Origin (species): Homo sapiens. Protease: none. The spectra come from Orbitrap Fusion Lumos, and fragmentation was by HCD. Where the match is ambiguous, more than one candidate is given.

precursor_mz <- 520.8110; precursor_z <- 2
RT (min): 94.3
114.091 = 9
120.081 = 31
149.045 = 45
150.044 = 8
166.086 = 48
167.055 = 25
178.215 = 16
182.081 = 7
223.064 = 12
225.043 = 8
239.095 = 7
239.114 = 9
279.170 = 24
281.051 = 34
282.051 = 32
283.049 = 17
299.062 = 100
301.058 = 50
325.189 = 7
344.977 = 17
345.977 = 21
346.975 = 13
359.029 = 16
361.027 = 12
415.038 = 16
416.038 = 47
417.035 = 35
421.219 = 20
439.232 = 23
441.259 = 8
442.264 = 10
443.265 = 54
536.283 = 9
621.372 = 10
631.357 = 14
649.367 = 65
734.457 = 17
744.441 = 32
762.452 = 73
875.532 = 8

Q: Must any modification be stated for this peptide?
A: Nope.

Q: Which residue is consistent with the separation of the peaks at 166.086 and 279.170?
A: Difference 113.084, in line with leucine or isoleucine (L/I) (residue mass 113.084).

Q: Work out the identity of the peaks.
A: 120.08 (imm F); 166.09 (y1); 239.11 (b2); 279.17 (y2); 325.19 (b6++); 421.22 (b4-H2O); 439.23 (b4); 536.28 (b5); 621.37 (a6); 631.36 (b6-H2O); 649.37 (b6); 734.46 (a7); 744.44 (b7-H2O); 762.45 (b7); 875.53 (b8)

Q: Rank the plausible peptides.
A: THSLPLLLF
Probability: 0.99

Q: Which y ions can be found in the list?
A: y1 and y2.

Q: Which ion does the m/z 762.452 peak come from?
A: m/z 762.452 is assigned as b7, that is, the first 7 residues (THSLPLL), charge 1+.